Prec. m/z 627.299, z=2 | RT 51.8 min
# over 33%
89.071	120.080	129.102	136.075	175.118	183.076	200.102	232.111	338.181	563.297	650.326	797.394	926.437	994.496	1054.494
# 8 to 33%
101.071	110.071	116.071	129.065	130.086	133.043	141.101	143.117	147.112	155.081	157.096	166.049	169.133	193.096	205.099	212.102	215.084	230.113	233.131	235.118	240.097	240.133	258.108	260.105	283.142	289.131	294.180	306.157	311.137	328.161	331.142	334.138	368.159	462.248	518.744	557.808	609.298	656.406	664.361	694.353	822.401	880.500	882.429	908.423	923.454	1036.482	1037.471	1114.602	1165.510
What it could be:
- AQQEFSTGVMR (confidence 0.99)
Bond coverage: 8 of 10
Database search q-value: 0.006
Precursor neutral mass: 1252.583 Da
Order not fixed by the main ion series: A1-Q2, G8-V9
Peak assignments: 101.071 is immonium Q; 120.080 is immonium F; 129.102 is int. GV-CO; 157.096 is int. GV; 175.118 is y1; 183.076 is b2-NH3; 200.102 is b2; 230.113 is int. QE-CO; 240.097 is int. QE-H2O; 258.108 is int. QE; 289.131 is y2-NH3; 306.157 is y2; 311.137 is b3-NH3; 328.161 is b3; 462.248 is y4; 518.744 is y9-H2O^2; 563.297 is y5; 650.326 is y6; 797.394 is y7; 908.423 is y8-H2O; 926.437 is y8; 1036.482 is y9-H2O; 1037.471 is y9-NH3; 1054.494 is y9

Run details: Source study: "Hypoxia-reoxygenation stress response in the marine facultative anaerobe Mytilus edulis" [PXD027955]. Source species: Mytilus edulis. Conditions of this sample: material: digestive gland mitochondria; extract: phosphoprotein enrichment; treatment: normoxic control. The proteins had been digested by trypsin. The instrument used was Q Exactive.